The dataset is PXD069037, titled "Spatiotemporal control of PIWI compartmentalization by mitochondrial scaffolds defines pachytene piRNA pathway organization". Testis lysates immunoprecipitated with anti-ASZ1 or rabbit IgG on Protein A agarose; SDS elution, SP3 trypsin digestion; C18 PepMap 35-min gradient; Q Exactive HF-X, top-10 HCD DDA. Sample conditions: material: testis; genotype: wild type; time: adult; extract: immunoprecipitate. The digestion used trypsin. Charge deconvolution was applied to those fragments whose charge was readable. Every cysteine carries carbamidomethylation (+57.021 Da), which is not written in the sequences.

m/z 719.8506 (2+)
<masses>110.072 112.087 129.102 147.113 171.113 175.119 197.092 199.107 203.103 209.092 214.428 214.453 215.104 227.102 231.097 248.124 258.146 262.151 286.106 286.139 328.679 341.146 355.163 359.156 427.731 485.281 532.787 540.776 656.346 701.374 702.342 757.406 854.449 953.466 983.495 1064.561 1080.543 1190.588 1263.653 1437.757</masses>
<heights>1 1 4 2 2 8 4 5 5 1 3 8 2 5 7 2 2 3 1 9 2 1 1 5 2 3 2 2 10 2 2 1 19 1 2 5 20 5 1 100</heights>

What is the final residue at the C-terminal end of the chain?
The residue is arginine (R).

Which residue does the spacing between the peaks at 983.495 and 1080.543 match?
They sit 97.048 apart, and that matches proline (P) (residue mass 97.053).

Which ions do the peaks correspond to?
y1 at 175.12; y8 at 656.35; y8++ at 328.68; y9 at 757.41; y10 at 854.45; y10++ at 427.73; y11 at 983.50; y12 at 1080.54; y12++ at 540.78; b2 at 231.10; b3 at 359.16; y13-H2O at 1190.59; b3-H2O at 341.15; a2 at 203.10; EQP internal at 355.16; immonium R-NH3 at 112.09

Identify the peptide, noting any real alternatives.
{"TEQPEPTPGAGGAAR": "almost certain, 99%"}

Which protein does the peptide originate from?
Germ cell-less protein-like 1 (Gmcl1, Q920G9), residues 15 to 29 (other genes whose proteins hold it: 1).

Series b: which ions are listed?
b2 and b3.

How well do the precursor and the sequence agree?
By calculation the m/z is 719.8497, which means an error of +1.3 ppm.

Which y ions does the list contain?
y1, y8, y9, y10, y11 and y12.